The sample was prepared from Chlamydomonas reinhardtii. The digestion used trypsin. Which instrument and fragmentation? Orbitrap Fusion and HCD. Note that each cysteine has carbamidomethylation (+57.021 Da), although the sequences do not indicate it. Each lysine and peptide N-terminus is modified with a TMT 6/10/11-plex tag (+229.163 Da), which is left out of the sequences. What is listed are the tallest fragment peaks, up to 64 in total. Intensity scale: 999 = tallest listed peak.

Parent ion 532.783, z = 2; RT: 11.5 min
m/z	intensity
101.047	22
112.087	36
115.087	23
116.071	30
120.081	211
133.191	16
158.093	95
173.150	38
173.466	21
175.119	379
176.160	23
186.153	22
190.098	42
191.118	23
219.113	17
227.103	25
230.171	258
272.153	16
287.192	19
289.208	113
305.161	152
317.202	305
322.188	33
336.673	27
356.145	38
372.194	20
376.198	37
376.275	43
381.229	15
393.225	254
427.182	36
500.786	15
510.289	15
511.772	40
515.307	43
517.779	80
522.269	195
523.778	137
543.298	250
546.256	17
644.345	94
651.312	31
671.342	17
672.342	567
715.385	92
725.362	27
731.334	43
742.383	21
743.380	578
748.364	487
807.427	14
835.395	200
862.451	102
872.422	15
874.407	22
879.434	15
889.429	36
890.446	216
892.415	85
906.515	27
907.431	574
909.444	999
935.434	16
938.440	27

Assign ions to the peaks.
b5 743.380; b4 672.342; y6 748.364; y1 175.119; b1 317.202; whole tag 230.171; y3 393.225; b3 543.298; b6 890.446; immonium F 120.081; y4 522.269; y2-NH3 305.161; precursor-H2O++ 523.778; a1 289.208; a6 862.451; y1-NH3 158.093; a4 644.345; a5 715.385; a3 515.307; y6-NH3 731.334; int PEE 356.145; y3-NH3 376.198; immonium R-NH3 112.087; int PEEA 427.182; y2 322.188; y5 651.312; b5-H2O 725.362; int PE 227.103; int AF-CO 191.118; int AF 219.113

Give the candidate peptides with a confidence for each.
SPEEAFR, firm, 99%